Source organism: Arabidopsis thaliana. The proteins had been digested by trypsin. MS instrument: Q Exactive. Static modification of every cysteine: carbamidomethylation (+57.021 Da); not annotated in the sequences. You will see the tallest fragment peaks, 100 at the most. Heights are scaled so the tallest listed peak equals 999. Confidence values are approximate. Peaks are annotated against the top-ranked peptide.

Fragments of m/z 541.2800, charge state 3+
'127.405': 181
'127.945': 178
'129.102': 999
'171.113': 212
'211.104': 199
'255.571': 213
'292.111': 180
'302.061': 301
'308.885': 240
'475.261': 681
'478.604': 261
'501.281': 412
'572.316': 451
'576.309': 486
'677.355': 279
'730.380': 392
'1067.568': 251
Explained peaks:
mz,ion
475.261,y4+
576.309,y5+
677.355,y6+
501.281,b5+
572.316,b6+
730.380,b8+
Best match: RSVSAATGTNTTATQR (confidence 0.90)
Modified residues: none
Formula: C63H112N24O26
Monoisotopic mass: 1620.8180 Da
Mass error: +0.1 ppm
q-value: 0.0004
Stretches of unproven order: R1-A5, T7-G8, T9-N10, A13-R16